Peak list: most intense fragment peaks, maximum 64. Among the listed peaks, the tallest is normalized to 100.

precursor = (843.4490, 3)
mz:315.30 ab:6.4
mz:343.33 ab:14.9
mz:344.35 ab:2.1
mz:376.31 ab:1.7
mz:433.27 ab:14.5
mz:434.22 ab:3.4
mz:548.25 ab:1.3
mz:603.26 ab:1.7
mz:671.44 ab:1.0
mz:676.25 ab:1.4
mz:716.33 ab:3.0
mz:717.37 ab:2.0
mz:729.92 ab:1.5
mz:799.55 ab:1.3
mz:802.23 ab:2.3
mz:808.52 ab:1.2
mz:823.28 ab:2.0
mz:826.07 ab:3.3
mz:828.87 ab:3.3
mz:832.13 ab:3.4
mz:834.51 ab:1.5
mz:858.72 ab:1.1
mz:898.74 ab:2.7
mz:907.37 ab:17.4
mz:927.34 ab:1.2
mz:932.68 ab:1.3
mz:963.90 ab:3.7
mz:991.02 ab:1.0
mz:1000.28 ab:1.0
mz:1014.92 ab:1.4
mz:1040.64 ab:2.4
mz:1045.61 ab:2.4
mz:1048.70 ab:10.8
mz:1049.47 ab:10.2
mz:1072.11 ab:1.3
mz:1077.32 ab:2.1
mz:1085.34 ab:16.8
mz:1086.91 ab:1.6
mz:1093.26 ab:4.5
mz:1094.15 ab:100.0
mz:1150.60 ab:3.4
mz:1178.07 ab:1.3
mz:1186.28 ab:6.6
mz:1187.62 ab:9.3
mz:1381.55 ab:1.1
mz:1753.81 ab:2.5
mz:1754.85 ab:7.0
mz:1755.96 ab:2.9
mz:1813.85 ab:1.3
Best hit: no peptide assigned
Precursor neutral mass: 2527.325 Da

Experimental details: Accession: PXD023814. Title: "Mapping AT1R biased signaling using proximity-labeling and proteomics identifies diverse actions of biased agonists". Sampled organism(s): Homo sapiens. Sample conditions: material: cells (streptavidin-enriched proximity-labeled proteins); genotype: doxycycline-inducible AT1R-APEX overexpression; extract: biotin-streptavidin enrichment; method: TMT multiplexed labeling, Orbitrap. Digestion enzyme: trypsin. MS/MS fragmentation: CID. Fragment masses are of low resolution, good to about 0.5 m/z.